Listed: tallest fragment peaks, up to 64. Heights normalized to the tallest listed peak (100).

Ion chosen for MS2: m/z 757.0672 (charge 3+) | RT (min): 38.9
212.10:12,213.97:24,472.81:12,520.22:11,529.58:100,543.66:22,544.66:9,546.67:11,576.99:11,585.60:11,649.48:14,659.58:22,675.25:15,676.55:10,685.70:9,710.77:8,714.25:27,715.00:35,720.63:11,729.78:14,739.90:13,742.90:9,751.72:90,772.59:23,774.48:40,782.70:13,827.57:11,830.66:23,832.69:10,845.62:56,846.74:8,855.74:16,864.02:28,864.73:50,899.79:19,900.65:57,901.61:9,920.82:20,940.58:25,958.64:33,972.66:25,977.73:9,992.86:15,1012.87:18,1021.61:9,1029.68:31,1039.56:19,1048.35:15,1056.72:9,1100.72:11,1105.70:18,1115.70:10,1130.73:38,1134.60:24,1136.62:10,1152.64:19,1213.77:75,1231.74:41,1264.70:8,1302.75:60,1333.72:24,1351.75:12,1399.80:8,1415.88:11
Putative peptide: ERADRLEADLQAATADLLAAR
Probability: 99%
PTMs: none
Molecular formula: C94H161N31O34
Theoretical neutral mass: 2268.1822 Da
Precursor mass error: -1.1 ppm
Matched intensity: 24%
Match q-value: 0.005
Peaks accounted for:
212.10:12 (?),213.97:24 (?),472.81:12 (?),520.22:11 (?),529.58:100 (?),543.66:22 (y5),544.66:9 (y5 13C),546.67:11 (?),576.99:11 (?),585.60:11 (b10++),649.48:14 (b11++),659.58:22 (?),675.25:15 (?),676.55:10 (?),685.70:9 (?),710.77:8 (?),714.25:27 (?),715.00:35 (?),720.63:11 (b13++),729.78:14 (y7),739.90:13 (?),742.90:9 (?),751.72:90 (?),772.59:23 (?),774.48:40 (?),782.70:13 (?),827.57:11 (?),830.66:23 (y8),832.69:10 (?),845.62:56 (?),846.74:8 (?),855.74:16 (?),864.02:28 (b16++),864.73:50 (?),899.79:19 (y17++),900.65:57 (?),901.61:9 (?),920.82:20 (b17++),940.58:25 (?),958.64:33 (?),972.66:25 (y10),977.73:9 (?),992.86:15 (y19++),1012.87:18 (b19++),1021.61:9 (?),1029.68:31 (?),1039.56:19 (?),1048.35:15 (b20++),1056.72:9 (b9),1100.72:11 (y11),1105.70:18 (?),1115.70:10 (?),1130.73:38 (?),1134.60:24 (?),1136.62:10 (?),1152.64:19 (?),1213.77:75 (y12),1231.74:41 (?),1264.70:8 (?),1302.75:60 (?),1333.72:24 (?),1351.75:12 (?),1399.80:8 (y14),1415.88:11 (?)

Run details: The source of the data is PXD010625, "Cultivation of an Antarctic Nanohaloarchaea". Experimental condition: run type: fraction series; organism: Candidatus Nanohaloarchaeum antarcticus with Halorubrum lacusprofundi (enrichment co-culture); material: cells (whole cell protein extract); extract: SDS-PAGE gel slice, in-gel trypsin digest; fraction: gel slice 52-95 kDa. Proteins were subjected to digestion with trypsin. Acquisition instrument: Orbitrap Fusion Lumos. Fragment m/z values are accurate only to about 0.5.